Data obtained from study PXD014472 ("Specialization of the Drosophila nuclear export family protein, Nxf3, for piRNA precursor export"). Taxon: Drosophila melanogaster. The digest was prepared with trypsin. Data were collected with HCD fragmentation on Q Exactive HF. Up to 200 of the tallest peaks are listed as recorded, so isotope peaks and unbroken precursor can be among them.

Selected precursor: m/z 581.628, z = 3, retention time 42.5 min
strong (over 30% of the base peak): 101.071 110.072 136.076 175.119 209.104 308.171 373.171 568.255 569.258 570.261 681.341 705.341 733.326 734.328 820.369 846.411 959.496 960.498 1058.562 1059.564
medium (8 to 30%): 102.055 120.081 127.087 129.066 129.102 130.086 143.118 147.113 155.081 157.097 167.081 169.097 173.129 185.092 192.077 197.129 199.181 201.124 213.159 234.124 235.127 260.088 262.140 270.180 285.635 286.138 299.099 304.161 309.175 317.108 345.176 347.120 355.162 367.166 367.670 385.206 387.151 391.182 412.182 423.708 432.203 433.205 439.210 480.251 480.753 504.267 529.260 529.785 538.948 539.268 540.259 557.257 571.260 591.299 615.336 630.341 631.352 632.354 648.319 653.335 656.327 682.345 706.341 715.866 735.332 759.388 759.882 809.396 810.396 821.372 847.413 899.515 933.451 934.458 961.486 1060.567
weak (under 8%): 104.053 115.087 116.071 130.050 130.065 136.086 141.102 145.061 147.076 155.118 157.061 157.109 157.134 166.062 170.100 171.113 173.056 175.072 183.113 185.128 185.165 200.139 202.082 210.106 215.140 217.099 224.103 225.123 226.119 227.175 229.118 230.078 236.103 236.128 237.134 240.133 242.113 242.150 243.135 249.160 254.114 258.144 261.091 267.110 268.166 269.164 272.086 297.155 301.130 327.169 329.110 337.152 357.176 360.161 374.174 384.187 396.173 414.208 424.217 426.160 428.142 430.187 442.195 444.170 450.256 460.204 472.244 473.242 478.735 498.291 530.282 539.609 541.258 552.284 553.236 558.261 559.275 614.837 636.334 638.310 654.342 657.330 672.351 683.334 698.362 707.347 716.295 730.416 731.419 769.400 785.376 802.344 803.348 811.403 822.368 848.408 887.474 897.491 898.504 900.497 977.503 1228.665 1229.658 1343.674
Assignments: [(101.071, "a2"), (102.055, "imm(E)"), (110.072, "imm(H)"), (129.066, "b2"), (136.076, "imm(Y)"), (157.109, "y1-H2O"), (175.119, "y1"), (224.103, "internal GPS-H2O"), (226.119, "b3"), (242.113, "internal GPS"), (260.088, "internal SDG"), (261.091, "internal SDG iso1"), (270.180, "internal GIV"), (285.635, "y4++"), (286.138, "internal DGI"), (304.161, "y2"), (347.120, "internal SSDG"), (367.166, "y5++"), (367.670, "y5++ iso1"), (373.171, "internal SDGI"), (374.174, "internal SDGI iso1"), (385.206, "internal DGIV"), (387.151, "internal PSSD"), (423.708, "y6++"), (433.205, "y3"), (444.170, "internal PSSDG"), (480.251, "y7++"), (480.753, "y7++ iso1"), (529.785, "y8++"), (530.282, "y8++ iso1"), (553.236, "y4-NH3"), (557.257, "internal PSSDGI"), (558.261, "internal PSSDGI iso1"), (570.261, "y4"), (571.260, "y4 iso1"), (614.837, "y10++"), (615.336, "y10++ iso1"), (672.351, "y11++"), (715.866, "y12++"), (716.295, "y5-NH3"), (733.326, "y5"), (734.328, "y5 iso1"), (735.332, "y5 iso2"), (759.388, "y13++"), (846.411, "y6"), (847.413, "y6 iso1"), (959.496, "y7"), (960.498, "y7 iso1"), (1058.562, "y8"), (1059.564, "y8 iso1"), (1060.567, "y8 iso2"), (1228.665, "y10")]
Top hit: AGPSSDGIVLIYHEER (firm)
Elemental formula: C76H119N21O26
Calculated monoisotopic mass: 1741.8635 Da
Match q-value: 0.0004
Taxon: Drosophila melanogaster
Order not fixed by the main ion series: A1-G2, G7-I8